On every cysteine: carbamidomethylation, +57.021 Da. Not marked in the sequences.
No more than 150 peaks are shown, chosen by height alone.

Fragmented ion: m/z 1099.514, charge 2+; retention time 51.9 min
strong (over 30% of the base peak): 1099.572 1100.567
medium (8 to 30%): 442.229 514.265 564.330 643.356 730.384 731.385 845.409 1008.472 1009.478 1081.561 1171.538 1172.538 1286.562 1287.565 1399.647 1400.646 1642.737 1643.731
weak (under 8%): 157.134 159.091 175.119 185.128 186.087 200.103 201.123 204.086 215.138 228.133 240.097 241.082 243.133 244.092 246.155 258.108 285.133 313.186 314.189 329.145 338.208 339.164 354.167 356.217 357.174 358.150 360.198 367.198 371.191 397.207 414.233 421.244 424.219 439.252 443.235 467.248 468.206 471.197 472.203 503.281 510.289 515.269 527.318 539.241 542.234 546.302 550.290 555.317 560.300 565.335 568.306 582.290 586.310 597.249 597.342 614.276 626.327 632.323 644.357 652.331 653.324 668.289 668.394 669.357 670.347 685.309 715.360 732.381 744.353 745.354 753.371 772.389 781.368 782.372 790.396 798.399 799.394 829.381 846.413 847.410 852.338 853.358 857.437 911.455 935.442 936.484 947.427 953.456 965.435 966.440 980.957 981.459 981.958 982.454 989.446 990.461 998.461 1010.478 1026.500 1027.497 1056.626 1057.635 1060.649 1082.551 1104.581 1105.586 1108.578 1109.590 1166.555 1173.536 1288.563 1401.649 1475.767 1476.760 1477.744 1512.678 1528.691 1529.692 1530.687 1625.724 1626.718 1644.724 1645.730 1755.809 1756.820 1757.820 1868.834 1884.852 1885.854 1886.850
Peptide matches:
- IAQELNELDYYDSPSVNAR with an M+1 precursor 0.90
PTMs: none; Chemical formula: C95H145N25O35; Monoisotopic mass: 2196.0335 Da; Intensity explained: 53%; From protein: Alpha-actinin-1 (ACTN1, P12814); Location: 457-475; Stretches of unproven order: I1-A2, S15-V16
Fragment annotation:
730.38  y7
1286.56  y11
1643.73  y14 M+1
1287.57  y11 M+1
643.36  y6
1171.54  y10
442.23  b4
845.41  y8
1399.65  y12
1172.54  y10 M+1
1008.47  y9
1400.65  y12 M+1
1642.74  y14
731.39  y7 M+1
1009.48  y9 M+1
1644.72  y14 M+2
313.19  b3
1529.69  y13 M+1
360.20  y3
258.11  internal QE
644.36  y6 M+1
1756.82  y15 M+1
1528.69  y13
1288.56  y11 M+2
1755.81  y15
329.15  internal AQE
846.41  y8 M+1
1401.65  y12 M+2
1530.69  y13 M+2
200.10  internal AQ
555.32  b5
798.40  b7
1757.82  y15 M+2
371.19  internal QEL
1885.85  y16 M+1
1010.48  y9 M+2
185.13  b2
228.13  internal LN
243.13  internal EL
443.24  b4 M+1
357.17  internal ELN
1173.54  y10 M+2
175.12  y1
781.37  b7-NH3
1884.85  y16
1886.85  y16 M+2
157.13  a2
414.23  a4
652.33  b6-NH3
246.16  y2
527.32  a5
546.30  y5
244.09  internal NE
669.36  b6
339.16  internal ELN-H2O
215.14  internal EL-CO
782.37  b7-NH3 M+1
732.38  y7 M+2
626.33  y6-NH3
1645.73  y14 M+3
847.41  y8 M+2
240.10  internal QE-H2O
186.09  internal NA
1026.50  b9
314.19  b3 M+1
472.20  internal NELD
1027.50  b9 M+1
424.22  b4-H2O

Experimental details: Species of origin: Homo sapiens. Sample details: strain: HCA2-hTert; material: primary fibroblasts; genotype: ATG5 knockout; treatment: heavy SILAC labeling (13C6 Arg, 13C6 Lys); time: 4 days of labeling; medium: SILAC MEM with 15% dialyzed FBS; setting: confluent quiescent culture; fraction: 3. Fragmentation | HCD.